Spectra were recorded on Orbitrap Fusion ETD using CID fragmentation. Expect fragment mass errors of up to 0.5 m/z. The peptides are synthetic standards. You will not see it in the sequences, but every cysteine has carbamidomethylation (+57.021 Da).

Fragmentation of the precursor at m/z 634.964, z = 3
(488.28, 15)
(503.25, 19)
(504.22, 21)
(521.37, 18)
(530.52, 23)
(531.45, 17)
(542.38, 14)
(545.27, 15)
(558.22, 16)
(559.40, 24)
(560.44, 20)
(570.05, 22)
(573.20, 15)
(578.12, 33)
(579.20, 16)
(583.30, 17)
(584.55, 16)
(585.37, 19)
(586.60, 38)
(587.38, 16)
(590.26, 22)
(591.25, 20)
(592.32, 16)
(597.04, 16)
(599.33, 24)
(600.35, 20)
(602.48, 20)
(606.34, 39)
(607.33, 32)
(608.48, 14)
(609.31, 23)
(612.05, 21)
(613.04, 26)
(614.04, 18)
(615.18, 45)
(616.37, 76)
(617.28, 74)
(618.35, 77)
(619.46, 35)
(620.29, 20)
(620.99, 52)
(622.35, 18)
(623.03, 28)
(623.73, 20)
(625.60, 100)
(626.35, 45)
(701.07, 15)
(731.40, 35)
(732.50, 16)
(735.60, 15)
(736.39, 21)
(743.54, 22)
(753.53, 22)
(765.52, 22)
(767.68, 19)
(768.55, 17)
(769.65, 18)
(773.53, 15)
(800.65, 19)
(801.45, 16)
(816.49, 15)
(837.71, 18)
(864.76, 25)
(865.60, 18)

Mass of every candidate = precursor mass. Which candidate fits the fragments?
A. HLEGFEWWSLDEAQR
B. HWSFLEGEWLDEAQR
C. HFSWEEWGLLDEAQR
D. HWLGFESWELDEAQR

Option C, HFSWEEWGLLDEAQR. Count the b and y ions that match: 9 for A, 10 for B, 12 for C and 8 for D.

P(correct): 0.99
Peak assignments: 503.25 y4 | 558.22 b4 | 586.60 b9(2+) | 618.35 y5 | 619.46 y5 isotope | 701.07 b11(2+) | 731.40 y6 | 732.50 y6 isotope | 765.52 b12(2+)